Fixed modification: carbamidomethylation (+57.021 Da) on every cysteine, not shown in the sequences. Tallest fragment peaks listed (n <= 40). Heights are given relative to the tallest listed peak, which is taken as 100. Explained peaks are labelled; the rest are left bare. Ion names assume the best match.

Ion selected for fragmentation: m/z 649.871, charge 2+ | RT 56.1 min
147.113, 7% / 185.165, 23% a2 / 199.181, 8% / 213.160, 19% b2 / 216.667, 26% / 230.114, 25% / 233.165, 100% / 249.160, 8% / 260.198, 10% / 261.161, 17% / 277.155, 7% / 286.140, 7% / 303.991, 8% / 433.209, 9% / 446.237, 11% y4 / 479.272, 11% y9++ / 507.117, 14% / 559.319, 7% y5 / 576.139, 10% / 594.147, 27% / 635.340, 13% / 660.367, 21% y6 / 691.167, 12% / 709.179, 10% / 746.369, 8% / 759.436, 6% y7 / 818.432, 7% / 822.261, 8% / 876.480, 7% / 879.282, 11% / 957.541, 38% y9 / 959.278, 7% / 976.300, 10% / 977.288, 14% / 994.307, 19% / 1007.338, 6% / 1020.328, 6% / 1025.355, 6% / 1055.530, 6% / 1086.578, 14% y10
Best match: LVEPTVTISPSR (99%)
PTMs: none; Chemical formula: C57H99N15O19; Calculated mass: 1297.7242 Da; Backbone bonds with an ion: 6 of 11; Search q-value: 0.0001; Protein match: MHC cell surface glycoprotein (LA-DQB, Q30299); Taxon: Bos taurus; Residues whose order the peaks leave open: L1-V2, P4-T5, S9-R12

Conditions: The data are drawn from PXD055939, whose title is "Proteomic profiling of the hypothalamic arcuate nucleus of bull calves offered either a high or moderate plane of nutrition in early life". Biological source: Bos taurus. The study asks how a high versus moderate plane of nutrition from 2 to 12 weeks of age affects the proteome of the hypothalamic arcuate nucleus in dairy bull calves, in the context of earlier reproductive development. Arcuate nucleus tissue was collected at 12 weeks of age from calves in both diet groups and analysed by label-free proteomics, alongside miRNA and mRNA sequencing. Sample details: material: hypothalamic arcuate nucleus. Proteins were proteolysed with trypsin. These are HCD spectra acquired on Q Exactive HF.